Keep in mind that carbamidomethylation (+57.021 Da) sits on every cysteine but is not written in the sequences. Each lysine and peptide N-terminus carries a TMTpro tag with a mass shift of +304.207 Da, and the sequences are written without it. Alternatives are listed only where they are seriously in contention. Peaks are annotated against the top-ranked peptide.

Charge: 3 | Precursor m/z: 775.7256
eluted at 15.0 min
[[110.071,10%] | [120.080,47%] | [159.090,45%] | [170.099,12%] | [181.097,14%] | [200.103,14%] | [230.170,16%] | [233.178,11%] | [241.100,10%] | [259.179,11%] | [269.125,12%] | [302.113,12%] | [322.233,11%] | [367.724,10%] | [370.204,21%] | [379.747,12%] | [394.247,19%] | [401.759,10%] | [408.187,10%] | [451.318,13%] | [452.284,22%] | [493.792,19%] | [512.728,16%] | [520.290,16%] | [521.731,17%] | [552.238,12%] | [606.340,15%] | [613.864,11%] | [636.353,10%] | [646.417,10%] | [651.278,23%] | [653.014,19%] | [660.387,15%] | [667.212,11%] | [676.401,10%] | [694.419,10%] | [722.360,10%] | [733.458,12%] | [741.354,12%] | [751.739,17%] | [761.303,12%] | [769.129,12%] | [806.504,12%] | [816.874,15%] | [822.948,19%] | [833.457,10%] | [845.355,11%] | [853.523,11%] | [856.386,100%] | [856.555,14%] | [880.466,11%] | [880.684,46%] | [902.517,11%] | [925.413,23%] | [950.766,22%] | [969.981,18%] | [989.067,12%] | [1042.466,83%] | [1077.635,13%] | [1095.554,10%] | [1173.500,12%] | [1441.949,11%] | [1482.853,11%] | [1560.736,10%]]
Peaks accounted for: imm F = 120.080; imm W = 159.090; y1 = 451.318; b1 = 452.284; y4-NH3 = 676.401; b3 = 741.354; y5 = 806.504; b4 = 856.386; b5 = 1042.466; b6 = 1173.500
Rank 1: FCEDWMQAFLNGAK
Match probability: 99%
Mods: only the fixed ones
Chemical formula: C93[13C]14H159N21[15N]4O28S2
Precursor error: -1.3 ppm
Intensity explained: 32%
Protein: Protein Njmu-R1 (C17orf75, Q9HAS0)
Protein positions: 295-308
Taxon: Homo sapiens
Residues the ladder does not order: C2-E3, Q7-F9, L10-A13

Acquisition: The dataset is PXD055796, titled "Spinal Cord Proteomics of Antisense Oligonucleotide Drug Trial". Taxonomy: Homo sapiens. Conditions of this sample: run type: fraction series; material: spinal cord tissue; extract: high-pH reversed-phase peptide fraction; fraction: 25. Digestion protease: trypsin. How were the spectra acquired? On Orbitrap Astral, using HCD.